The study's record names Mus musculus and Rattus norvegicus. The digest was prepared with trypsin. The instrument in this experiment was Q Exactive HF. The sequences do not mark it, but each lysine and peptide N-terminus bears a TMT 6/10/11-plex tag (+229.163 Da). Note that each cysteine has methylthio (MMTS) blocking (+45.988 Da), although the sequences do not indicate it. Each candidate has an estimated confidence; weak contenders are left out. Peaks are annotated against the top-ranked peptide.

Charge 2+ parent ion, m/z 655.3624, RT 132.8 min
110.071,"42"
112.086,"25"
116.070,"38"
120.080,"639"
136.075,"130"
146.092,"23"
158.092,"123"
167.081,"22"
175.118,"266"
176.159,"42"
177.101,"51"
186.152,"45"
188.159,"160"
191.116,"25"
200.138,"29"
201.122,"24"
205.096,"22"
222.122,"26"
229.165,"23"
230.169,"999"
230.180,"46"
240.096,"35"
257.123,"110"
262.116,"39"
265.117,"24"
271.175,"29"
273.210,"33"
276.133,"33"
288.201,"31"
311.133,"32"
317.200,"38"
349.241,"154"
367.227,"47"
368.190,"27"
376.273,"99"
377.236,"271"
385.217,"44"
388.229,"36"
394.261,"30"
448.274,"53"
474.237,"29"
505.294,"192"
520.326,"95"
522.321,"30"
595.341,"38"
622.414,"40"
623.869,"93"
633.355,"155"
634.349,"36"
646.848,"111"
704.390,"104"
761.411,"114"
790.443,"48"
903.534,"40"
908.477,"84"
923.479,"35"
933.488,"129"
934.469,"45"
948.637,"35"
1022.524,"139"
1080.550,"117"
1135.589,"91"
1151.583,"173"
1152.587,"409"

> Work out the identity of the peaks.
ion	m/z
R-NH3 immonium	112.086
F immonium	120.080
y1-NH3	158.092
y1	175.118
int GF-CO	177.101
int GF	205.096
cleaved tag	230.169
int QQ	257.123
int FN	262.116
y2-NH3	271.175
int AGF	276.133
y2	288.201
a1	349.241
b1	377.236
y3-NH3	385.217
b2	505.294
b3	633.355
precursor-NH3(2+)	646.848
b4	704.390
b5	761.411
b6	908.477
y8	933.488
b7	1022.524

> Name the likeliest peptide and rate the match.
FQQAGFNLR, probability 99%

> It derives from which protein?
Ubiquitin carboxyl-terminal hydrolase 16 (Usp16, Q99LG0, Mus musculus), residues 701 to 709 (not unique: other genes encoding it, 1).

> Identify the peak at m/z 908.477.
The ion b6 accounts for m/z 908.477: the first 6 residues (FQQAGF), charge 1+.